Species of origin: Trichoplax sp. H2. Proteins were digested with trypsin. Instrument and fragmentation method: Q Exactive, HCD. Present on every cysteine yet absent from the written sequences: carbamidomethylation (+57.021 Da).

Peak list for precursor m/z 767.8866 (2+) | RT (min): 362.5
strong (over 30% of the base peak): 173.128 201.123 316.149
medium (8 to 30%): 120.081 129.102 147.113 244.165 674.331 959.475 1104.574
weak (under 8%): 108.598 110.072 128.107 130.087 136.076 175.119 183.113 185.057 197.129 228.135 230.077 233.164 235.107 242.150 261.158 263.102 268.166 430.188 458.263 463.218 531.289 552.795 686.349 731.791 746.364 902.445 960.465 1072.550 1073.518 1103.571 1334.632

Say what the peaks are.
mz,ion
173.128,a2
316.149,b3
201.123,b2
959.475,y9
244.165,y2
129.102,y1-H2O
120.081,immonium F
147.113,y1
674.331,y6
233.164,int(FL-CO)
263.102,int(DF)
235.107,int(DF-CO)
183.113,b2-H2O
463.218,b4
1072.550,y10
458.263,y4
197.129,int(VP)
902.445,y8
261.158,int(FL)
130.087,y1-NH3

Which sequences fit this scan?
SLDFLGDISEDVPK (high)

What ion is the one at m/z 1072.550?
m/z 1072.550 is identified as y10, representing the last 10 residues (LGDISEDVPK), charge 1+.

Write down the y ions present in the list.
y1, y2, y4, y6, y8, y9 and y10.